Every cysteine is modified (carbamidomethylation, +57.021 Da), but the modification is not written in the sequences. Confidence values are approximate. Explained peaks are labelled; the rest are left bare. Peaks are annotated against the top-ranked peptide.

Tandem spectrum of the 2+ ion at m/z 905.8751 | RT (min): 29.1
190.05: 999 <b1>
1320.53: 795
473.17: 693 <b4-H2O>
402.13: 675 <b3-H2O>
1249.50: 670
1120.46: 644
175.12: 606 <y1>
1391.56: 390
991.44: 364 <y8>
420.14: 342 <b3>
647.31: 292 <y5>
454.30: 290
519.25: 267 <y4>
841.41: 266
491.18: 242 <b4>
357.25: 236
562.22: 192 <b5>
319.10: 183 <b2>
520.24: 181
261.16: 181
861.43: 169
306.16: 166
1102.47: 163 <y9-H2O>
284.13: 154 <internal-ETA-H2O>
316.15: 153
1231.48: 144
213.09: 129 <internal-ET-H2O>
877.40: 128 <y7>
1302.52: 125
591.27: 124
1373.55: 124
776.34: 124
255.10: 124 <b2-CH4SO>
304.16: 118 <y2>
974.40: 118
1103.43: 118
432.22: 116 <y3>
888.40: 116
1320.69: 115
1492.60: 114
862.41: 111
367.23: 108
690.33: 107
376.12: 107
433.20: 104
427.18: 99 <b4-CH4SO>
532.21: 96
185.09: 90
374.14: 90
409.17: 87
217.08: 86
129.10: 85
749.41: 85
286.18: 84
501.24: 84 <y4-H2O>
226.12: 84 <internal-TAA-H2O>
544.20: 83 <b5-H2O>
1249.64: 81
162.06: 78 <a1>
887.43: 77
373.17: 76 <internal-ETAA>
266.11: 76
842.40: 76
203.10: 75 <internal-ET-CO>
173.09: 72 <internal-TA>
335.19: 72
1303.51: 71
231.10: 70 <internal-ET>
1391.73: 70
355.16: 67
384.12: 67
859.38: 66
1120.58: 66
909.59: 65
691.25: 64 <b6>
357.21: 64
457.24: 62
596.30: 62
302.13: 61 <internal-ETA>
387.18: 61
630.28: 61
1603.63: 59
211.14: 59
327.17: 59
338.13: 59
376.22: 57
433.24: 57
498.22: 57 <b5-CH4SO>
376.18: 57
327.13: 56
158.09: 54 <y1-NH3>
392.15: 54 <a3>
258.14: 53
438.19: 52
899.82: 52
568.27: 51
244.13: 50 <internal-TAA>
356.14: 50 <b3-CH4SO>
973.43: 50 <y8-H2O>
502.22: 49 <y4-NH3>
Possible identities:
#1 [+42.0106]-M[+15.9949]ETAAEENTEQSQER - almost certain
Mods: acetylation on the N-terminus and oxidation on M1
Share of listed intensity explained: 45%
Bond coverage: 13 of 14
Protein match: Neuronal membrane glycoprotein M6-b (GPM6B, Q13491)
Species: Homo sapiens
Measured neutral mass: 1809.736 Da
Residues the ladder does not order: T9-E10

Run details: Material from Homo sapiens was analysed. Sample conditions: clinical group: histologically normal; time: adult; material: retina; extract: SDS-PAGE gel protein fractionation; method: gel fractionation, LTQ Orbitrap Elite; fraction: 19. The method of fragmentation was HCD.